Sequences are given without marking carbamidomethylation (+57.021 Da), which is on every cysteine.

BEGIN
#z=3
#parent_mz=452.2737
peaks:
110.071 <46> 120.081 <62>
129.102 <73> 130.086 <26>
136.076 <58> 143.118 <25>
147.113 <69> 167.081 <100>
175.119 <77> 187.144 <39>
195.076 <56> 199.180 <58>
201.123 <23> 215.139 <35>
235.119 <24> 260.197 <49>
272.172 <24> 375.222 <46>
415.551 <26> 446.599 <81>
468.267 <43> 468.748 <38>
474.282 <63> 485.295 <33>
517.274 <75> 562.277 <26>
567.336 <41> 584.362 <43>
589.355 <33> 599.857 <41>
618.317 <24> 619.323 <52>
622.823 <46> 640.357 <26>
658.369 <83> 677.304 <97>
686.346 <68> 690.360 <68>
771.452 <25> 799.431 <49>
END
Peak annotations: 175.119 = y1+ +R, 272.172 = y2+ +P, 658.369 = y5+ +WSL, 771.452 = y6+ +L, 584.362 = b5+, 640.357 = y5-H2O+, 567.336 = b5-NH3+, 446.599 = parent-NH3+++
ID: GTLRRLWSLPR
Confidence in the match: very likely, 90%
Theoretical neutral mass: 1353.7993 Da | Mass error: -0.0 ppm | Share of listed intensity explained: 20% | Cleavages seen: 4 of 10 | Protein: Isoform 3 of Guanine nucleotide exchange factor DBS (MCF2L, O15068-3) | Location: 9-19 | Observed mass: 1353.799 Da

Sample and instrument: Source species: Homo sapiens. Conditions of this sample: material: laser-microdissected glomeruli from FFPE kidney allograft biopsy. Protease for the digest: trypsin. For these measurements the instrument was Orbitrap Fusion Lumos.